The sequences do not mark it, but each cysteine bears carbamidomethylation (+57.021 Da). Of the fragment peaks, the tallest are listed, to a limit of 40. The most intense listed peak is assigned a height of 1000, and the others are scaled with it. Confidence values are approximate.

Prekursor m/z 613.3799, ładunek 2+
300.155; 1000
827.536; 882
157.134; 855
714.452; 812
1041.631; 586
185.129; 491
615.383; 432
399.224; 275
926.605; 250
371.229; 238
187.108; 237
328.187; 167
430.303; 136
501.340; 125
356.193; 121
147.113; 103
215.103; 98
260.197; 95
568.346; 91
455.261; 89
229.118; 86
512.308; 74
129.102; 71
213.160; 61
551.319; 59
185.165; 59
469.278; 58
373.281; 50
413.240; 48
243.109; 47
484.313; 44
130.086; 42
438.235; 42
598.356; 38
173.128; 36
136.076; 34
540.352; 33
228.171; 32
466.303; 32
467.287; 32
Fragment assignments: 147.113 is y1 +K, 260.197 is y2 +I, 373.281 is y3 +L, 430.303 is y4 +G, 501.340 is y5 +A, 615.383 is y6 +N, 714.452 is y7 +V, 827.536 is y8 +L, 926.605 is y9 +V, 1041.631 is y10 +D, 185.129 is b2 +AL, 300.155 is b3 +D, 399.224 is b4 +V, 512.308 is b5 +L, 129.102 is y1-H2O, 130.086 is y1-NH3, 484.313 is y5-NH3, 598.356 is y6-NH3, 157.134 is a2, 371.229 is a4, 185.165 is internal VL-CO, 187.108 is internal DV-CO, 213.160 is internal VL, 215.103 is internal DV, 229.118 is internal LD, 243.109 is internal NAG, 328.187 is internal LDV, 356.193 is internal NAGL
Leading candidate: ALDVLVNAGLIK
Reliability: very high
Calculated monoisotopic mass: 1224.7442 Da | Precursor mass error: +0.9 ppm | Explained intensity: 93% | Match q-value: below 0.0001 | Source protein: Lipoprotein (SMUL_0492, A0AA86DX92) | Order not shown by the fragments: A1-L2

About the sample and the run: The study's record names Sulfurospirillum multivorans and Sulfurospirillum cavolei NBRC 109482. Enzyme used for proteolysis: trypsin. The instrument was Orbitrap Fusion, and the fragmentation method was HCD.